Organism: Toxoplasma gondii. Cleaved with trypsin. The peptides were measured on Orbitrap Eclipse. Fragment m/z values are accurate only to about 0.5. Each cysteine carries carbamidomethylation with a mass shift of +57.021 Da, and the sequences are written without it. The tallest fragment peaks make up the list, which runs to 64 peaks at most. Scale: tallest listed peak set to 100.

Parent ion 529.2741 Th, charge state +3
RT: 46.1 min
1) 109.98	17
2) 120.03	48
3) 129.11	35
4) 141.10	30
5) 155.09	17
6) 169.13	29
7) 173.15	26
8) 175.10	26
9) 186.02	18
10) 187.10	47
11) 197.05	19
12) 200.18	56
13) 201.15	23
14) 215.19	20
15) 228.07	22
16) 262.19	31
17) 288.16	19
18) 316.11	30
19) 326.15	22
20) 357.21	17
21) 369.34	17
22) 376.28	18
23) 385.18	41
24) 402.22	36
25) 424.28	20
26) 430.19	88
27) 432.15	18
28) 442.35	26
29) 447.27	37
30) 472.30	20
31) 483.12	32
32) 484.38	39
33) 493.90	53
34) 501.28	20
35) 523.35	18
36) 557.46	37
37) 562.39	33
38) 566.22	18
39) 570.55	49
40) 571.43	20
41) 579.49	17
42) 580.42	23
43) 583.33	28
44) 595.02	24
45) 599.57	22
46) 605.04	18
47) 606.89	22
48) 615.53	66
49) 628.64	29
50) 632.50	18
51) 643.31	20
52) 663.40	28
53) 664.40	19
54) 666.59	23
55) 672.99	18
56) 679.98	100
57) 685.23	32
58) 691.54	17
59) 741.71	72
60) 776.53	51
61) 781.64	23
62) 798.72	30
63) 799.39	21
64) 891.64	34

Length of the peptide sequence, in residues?
The peptide has 15 residues.

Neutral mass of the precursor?
By the relation M = (m/z − 1.00728) × 3, M is 1584.800 Da.

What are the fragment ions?
376.28 is y3+ +QTK, 447.27 is y4+ +A, 562.39 is y5+ +D, 663.40 is y6+ +T, 776.53 is y7+ +L, 187.10 is b2+ +GE, 583.33 is b6+, 570.55 is b11++, 129.11 is y1-H2O+, 169.13 is b2-H2O+, 523.35 is precursor-H2O+++

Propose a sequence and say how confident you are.
GEAPVEVQLTDAQTK (prob. 0.99)

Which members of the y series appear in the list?
y3, y4, y5, y6 and y7.

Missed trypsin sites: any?
No missed sites.

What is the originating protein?
Pyruvate dehydrogenase complex subunit PDH-E3I (PDHE3I, S8GG49), residues 399 to 413.